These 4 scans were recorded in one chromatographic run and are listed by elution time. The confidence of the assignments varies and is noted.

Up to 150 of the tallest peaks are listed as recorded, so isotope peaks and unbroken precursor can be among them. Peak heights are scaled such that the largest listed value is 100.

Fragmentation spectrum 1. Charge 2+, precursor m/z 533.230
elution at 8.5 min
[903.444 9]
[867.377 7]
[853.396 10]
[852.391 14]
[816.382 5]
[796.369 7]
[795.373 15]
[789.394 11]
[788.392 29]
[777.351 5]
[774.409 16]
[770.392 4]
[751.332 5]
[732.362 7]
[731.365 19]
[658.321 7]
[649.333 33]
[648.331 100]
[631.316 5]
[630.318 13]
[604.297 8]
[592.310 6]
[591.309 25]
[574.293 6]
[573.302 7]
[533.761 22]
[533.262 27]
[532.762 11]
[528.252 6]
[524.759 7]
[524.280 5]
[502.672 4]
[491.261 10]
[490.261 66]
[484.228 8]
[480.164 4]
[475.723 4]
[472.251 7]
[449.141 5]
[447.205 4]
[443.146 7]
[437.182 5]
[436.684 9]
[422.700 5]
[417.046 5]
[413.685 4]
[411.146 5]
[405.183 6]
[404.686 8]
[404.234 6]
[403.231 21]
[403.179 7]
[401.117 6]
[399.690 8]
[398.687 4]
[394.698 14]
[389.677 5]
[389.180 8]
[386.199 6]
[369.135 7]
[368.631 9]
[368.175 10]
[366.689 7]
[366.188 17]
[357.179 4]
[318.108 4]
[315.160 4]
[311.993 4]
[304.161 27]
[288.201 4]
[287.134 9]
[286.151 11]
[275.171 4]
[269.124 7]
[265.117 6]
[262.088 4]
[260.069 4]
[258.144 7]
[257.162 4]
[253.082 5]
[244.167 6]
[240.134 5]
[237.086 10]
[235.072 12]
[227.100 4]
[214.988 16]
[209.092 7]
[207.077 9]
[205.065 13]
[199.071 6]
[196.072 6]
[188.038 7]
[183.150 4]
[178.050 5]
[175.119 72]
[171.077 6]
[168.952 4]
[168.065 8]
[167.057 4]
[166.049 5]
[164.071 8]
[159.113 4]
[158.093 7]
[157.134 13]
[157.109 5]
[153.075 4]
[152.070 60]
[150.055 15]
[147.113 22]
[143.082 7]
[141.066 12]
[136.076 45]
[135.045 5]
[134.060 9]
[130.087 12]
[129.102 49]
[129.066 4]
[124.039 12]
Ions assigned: nothing assigned
Candidate sequences: unknown

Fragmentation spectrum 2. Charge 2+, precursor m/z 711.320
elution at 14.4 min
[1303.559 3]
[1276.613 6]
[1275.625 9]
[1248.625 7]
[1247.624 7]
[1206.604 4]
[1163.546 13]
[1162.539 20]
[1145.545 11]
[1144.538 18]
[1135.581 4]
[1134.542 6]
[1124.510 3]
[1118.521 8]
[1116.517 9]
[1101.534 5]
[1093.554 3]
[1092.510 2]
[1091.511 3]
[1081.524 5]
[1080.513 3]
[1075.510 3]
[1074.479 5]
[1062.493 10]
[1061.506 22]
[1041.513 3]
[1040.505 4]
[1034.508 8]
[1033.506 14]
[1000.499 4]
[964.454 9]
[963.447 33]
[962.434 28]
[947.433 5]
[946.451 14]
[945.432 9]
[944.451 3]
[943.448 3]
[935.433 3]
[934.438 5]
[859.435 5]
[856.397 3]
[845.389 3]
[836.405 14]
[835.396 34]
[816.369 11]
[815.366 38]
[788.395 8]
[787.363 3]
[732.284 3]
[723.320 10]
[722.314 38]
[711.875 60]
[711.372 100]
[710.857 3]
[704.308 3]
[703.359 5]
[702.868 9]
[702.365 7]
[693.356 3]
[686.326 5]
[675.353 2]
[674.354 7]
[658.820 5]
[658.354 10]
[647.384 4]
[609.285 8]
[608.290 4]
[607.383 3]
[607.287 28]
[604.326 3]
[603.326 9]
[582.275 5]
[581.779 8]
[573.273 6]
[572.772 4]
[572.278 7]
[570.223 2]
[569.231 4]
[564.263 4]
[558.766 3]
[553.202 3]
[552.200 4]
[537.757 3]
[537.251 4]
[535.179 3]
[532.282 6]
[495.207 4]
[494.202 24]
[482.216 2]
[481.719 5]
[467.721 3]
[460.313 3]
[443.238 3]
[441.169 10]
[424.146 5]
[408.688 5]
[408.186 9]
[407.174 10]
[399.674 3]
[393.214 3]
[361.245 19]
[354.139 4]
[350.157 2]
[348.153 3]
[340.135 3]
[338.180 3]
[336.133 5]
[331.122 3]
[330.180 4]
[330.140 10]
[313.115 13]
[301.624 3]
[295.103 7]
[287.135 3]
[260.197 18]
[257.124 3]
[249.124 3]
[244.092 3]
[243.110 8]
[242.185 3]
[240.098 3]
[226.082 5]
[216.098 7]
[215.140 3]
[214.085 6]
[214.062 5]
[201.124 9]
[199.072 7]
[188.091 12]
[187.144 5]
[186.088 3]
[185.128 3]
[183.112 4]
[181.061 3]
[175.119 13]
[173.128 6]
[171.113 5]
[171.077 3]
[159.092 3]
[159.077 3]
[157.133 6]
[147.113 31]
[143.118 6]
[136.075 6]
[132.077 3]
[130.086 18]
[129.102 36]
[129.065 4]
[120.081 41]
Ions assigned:
722.31 y6
835.40 y7
607.29 y5
494.20 y4
836.41 y7 isotope
313.12 b3-H2O
175.12 y1
441.17 b4-H2O
330.14 int(SNQ)
407.17 y3
723.32 y6 isotope
199.07 b2-H2O
336.13 y2
1074.48 y9-NH3
569.23 b5-H2O
495.21 y4 isotope
537.25 y9-H2O 2+
608.29 y5 isotope
704.31 y6-H2O
1091.51 y9
537.76 y9-H2O 2+ isotope
331.12 b3
1092.51 y9 isotope
Candidate sequences: {"ESNQQLDLSAC[+58.0055]R": "fairly confident, 90%"}
Protein's organism: Mus musculus

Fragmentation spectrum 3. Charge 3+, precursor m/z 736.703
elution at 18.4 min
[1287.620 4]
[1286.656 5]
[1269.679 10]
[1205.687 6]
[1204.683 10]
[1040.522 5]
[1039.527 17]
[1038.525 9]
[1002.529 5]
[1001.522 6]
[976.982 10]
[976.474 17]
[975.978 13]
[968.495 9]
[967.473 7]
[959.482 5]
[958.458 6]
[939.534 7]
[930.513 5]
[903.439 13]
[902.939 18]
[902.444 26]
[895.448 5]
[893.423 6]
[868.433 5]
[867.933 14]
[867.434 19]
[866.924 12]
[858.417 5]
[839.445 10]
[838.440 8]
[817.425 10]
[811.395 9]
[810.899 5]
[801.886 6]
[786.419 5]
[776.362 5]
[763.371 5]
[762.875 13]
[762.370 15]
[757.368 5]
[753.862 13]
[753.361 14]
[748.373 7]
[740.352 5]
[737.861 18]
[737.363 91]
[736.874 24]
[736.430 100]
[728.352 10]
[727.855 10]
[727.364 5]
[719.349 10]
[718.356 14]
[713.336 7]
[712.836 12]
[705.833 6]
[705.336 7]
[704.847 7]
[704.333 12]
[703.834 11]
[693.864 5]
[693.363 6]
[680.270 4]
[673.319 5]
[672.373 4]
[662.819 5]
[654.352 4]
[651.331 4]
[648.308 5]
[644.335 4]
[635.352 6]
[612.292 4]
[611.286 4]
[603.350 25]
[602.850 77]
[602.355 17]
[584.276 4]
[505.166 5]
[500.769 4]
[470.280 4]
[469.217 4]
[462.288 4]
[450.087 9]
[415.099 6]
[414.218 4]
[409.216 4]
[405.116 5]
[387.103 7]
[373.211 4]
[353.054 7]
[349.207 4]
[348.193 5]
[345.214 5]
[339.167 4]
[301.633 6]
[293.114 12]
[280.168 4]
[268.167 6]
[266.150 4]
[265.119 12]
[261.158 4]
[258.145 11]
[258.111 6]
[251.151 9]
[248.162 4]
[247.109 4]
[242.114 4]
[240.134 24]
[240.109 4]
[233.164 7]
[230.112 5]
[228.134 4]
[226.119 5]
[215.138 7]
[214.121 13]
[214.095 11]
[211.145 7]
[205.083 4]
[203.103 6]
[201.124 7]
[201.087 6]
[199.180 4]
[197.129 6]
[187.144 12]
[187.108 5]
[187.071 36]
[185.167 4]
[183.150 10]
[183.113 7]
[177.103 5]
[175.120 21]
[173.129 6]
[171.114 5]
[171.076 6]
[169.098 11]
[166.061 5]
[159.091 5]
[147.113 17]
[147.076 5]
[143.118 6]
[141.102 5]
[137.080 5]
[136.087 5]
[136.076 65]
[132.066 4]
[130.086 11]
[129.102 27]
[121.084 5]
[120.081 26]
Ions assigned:
129.10 y1-H2O
120.08 imm. F
902.44 y16 2+
240.13 b3-H2O
902.94 y16 2+ isotope
976.47 y17 2+ isotope
147.11 y1
903.44 y16 2+ 2nd isotope
975.98 y17 2+
866.92 y15 2+
130.09 y1-NH3
258.15 b3
976.98 y17 2+ 2nd isotope
693.36 y12 2+
786.42 y14 2+
693.86 y12 2+ isotope
858.42 y15-NH3 2+
348.19 y6-H2O 2+
121.08 imm. F isotope
1286.66 y11
349.21 y3
462.29 y4
248.16 y2
Candidate sequences: {"GSLFAC[+58.0055]SVVHEGLHNHLTTK": "fairly confident, 90%"}

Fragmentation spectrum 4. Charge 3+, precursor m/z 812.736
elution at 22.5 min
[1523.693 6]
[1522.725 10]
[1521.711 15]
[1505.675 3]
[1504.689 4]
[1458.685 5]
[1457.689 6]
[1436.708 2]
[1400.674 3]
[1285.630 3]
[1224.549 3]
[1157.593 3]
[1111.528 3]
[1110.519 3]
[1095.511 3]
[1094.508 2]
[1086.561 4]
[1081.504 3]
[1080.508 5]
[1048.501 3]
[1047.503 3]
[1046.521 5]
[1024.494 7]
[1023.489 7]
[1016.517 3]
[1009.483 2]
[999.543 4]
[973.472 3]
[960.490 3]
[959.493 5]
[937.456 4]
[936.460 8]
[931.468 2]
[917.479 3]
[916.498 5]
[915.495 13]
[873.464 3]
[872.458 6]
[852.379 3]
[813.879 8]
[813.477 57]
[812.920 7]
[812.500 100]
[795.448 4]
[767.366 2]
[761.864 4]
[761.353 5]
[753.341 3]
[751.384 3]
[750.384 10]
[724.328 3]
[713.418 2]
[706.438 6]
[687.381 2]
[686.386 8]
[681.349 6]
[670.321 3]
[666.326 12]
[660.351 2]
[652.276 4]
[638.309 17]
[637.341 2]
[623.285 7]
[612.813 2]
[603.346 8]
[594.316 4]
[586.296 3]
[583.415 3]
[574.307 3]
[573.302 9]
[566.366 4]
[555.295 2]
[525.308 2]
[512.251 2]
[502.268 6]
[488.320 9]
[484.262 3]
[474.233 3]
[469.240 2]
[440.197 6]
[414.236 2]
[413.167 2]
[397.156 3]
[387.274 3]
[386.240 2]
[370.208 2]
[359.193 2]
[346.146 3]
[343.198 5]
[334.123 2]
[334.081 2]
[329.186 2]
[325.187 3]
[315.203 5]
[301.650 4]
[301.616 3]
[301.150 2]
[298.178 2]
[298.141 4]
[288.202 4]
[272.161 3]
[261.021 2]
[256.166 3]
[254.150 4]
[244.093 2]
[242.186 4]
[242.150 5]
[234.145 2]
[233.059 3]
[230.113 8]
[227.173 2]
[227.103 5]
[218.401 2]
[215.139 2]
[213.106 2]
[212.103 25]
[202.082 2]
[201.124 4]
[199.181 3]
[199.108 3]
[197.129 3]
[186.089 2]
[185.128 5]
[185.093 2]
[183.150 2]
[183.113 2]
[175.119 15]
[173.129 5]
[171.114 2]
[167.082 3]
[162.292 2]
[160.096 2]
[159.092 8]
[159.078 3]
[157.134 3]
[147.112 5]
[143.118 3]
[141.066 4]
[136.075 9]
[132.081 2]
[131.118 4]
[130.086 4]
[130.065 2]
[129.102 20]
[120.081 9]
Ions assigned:
212.10 b3-H2O
175.12 y1
1521.71 y13
915.50 b9
750.38 y6
1522.73 y13 isotope
488.32 y4
603.35 y5
230.11 b3
159.09 imm. W
936.46 y7
686.39 y6-CH4SO
1023.49 y8
1024.49 y8 isotope
502.27 int(C[+58.0055]LKV)
872.46 y7-CH4SO
916.50 b9 isotope
343.20 b4
761.35 y13 2+
1046.52 y9-CH4SO
315.20 a4
959.49 y8-CH4SO
937.46 y7 isotope
141.07 b2-H2O
298.14 int(PEA)
254.15 int(SAL-H2O)
1504.69 y13-NH3
288.20 y2
346.15 int(LAC[+58.0055])
873.46 y7-CH4SO isotope
159.08 b2
1095.51 y19-NH3 2+
1110.52 y9
751.38 y6 isotope
1224.55 y10
1047.50 y18 2+
670.32 b7-H2O
1111.53 y9 isotope
387.27 y3
272.16 int(SAL)
960.49 y8-CH4SO isotope
256.17 int(ALA)
325.19 b4-H2O
512.25 y8 2+
213.11 b3-H2O isotope
931.47 y16 2+
414.24 b5
386.24 a5
160.10 imm. W isotope
Candidate sequences: {"ASALAC[+58.0055]LKVPEANSSWM[+15.9949]DTVIR": "fairly confident, 90%"}
Protein's organism: Mus musculus

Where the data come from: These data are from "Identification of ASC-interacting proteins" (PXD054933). The sample was prepared from Mus musculus. Immunoprecipitation-mass spectrometry with an anti-ASC antibody was used to find proteins that interact with ASC during NLRP3 inflammasome stimulation. Wild-type and Asc knockout mouse bone marrow-derived macrophages were stimulated with LPS and ATP. The knockout IP serves as the background control. BMDMs primed with LPS (500 ng/mL, 4 h) then ATP (5 mM, 20 min); lysates immunoprecipitated with anti-ASC antibody; LC-MS/MS on Q Exactive HF. Recorded for this sample: material: bone marrow-derived macrophages; genotype: Asc knockout; treatment: LPS plus ATP; dose: LPS 500 ng/mL, ATP 5 mM; extract: anti-ASC immunoprecipitation. Digestion was done with trypsin. Acquisition: HCD on Q Exactive HF.